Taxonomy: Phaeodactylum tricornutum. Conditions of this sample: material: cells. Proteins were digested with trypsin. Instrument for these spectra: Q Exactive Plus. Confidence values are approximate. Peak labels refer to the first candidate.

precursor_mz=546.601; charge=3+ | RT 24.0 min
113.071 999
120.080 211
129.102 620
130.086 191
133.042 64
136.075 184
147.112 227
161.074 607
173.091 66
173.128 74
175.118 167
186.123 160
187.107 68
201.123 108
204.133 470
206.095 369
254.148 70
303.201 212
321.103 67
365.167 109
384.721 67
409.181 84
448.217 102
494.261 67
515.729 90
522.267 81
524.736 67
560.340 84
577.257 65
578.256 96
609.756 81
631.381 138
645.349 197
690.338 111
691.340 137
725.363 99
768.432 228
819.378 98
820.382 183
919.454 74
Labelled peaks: 147.112 y1 +K | 204.133 y2 +G | 303.201 y3 +V | 560.340 y6 +GTV | 768.432 y8 +HA | 384.721 y8^2 | 645.349 y13^2 | 725.363 y14^2 +C[Carbamidomethyl] | 129.102 y1-H2O | 130.086 y1-NH3 | 186.123 y2-H2O | 187.107 y2-NH3 | 609.756 b11-H2O^2 | 161.074 a1 | 321.103 a2 | 409.181 int. GVDH | 133.042 imm. C(cam)
Top candidate: [Carbamidomethyl]-MC[Carbamidomethyl]GVDHIHAGTVVGK
Certainty: 80%
Not ruled out: M[Carbamidomethyl]C[Carbamidomethyl]GVDHIHAGTVVGK (confidence 5%)
Protein match: Ribulose bisphosphate carboxylase large chain (rbcL, Q9TK52)